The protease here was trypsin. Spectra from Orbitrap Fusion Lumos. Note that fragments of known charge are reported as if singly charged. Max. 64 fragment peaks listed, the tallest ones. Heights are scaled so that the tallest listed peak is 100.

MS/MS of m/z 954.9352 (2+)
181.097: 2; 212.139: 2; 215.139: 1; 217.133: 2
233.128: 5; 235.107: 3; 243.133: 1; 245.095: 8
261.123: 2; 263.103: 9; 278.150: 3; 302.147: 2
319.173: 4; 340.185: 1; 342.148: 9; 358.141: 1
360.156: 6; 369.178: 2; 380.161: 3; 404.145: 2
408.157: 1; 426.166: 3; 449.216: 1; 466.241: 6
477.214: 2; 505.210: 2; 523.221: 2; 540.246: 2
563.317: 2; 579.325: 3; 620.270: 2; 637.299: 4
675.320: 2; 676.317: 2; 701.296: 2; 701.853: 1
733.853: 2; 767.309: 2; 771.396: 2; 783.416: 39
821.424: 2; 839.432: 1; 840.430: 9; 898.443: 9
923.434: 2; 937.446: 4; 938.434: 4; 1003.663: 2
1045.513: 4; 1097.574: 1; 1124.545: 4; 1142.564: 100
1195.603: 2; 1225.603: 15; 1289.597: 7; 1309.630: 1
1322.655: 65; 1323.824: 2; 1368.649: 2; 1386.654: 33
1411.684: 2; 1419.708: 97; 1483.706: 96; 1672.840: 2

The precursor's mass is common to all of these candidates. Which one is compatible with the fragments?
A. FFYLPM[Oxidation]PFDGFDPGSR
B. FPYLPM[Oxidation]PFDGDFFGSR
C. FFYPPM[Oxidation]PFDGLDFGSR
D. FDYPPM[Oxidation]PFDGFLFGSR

Option: D; peptide: FDYPPM[Oxidation]PFDGFLFGSR. Matched fragment ions of the b and y series: 1 for A, 2 for B, 2 for C and 15 for D.

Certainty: 99%
Fragment annotation: 233.128 = internal YP-CO, 235.107 = a2, 245.095 = b2-H2O, 261.123 = internal YP, 263.103 = b2, 302.147 = y3-NH3, 319.173 = y3, 342.148 = internal PPM[Oxidation], 360.156 = internal PFD, 408.157 = b3-H2O, 426.166 = b3, 449.216 = y4-NH3, 466.241 = y4, 505.210 = b4-H2O, 523.221 = b4, 579.325 = y5, 620.270 = b5, 701.296 = internal PPM[Oxidation]PFD, 767.309 = b6, 783.416 = y7, 898.443 = y8, 1045.513 = y9, 1124.545 = y10-H2O, 1142.564 = y10, 1225.603 = y11-CH4SO, 1289.597 = y11, 1322.655 = y12-CH4SO, 1368.649 = y12-H2O, 1386.654 = y12, 1419.708 = y13-CH4SO, 1483.706 = y13